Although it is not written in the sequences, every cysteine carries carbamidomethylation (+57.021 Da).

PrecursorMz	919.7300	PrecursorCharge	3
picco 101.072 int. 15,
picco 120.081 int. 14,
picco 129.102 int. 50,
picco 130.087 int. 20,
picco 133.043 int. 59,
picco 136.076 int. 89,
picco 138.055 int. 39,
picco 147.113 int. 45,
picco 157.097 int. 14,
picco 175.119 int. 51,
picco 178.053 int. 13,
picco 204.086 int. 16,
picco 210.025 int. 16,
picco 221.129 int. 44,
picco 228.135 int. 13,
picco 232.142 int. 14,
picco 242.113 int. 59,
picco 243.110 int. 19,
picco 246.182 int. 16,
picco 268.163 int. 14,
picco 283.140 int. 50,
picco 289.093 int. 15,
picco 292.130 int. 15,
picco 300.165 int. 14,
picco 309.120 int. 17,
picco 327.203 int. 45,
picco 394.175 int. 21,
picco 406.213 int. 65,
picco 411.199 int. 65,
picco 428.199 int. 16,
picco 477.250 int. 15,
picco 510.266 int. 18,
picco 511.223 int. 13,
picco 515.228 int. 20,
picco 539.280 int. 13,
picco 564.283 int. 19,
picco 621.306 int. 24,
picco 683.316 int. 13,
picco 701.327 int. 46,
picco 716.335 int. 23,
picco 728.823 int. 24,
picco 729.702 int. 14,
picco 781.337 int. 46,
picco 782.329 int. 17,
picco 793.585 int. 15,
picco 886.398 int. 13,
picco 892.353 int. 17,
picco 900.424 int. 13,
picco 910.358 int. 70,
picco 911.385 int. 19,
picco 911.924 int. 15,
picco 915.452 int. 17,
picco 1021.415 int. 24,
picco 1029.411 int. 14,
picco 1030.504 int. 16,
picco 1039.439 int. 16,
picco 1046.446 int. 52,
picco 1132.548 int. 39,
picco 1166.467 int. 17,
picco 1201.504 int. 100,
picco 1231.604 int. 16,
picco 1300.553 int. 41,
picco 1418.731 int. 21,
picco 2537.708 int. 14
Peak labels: 147.11 y1 +K, 246.18 y2 +V, 406.21 y3 +C, 477.25 y4 +A, 564.28 y5 +S, 621.31 y6 +G, 781.34 y7 +C, 910.36 y8 +E, 1201.50 y10 +YQ, 1300.55 y11 +V, 242.11 b3 +SPG, 515.23 b5 +LC, 701.33 b7 +SV, 886.40 b9 +GQ, 1046.45 b10 +C, 129.10 y1-H2O, 130.09 y1-NH3, 892.35 y8-H2O, 1021.42 y9-NH3, 683.32 b7-H2O, 1029.41 b10-NH3, 157.10 a2, 228.14 internal QV, 292.13 internal YQ, 428.20 internal PGLC, 101.07 immonium Q, 133.04 immonium C(cam), 136.08 immonium Y
Top hit: SPGLCSVGQCPAN(+0.98)QVYQECGSACVK [55%]; SPGLCSVGQCPANQ(+0.98)VYQECGSACVK [25%]; SPGLCSVGQCPANQVYQECGSACVK at M+1 [20%]
Source protein: Mucin-6 (MUC6, Q6W4X9); Location: 293-317; Observed mass: 2756.168 Da

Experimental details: Derived from Homo sapiens. Recorded for this sample: material: ejaculated spermatozoa. Enzymatic digestion was performed using trypsin. Fragmentation type: HCD.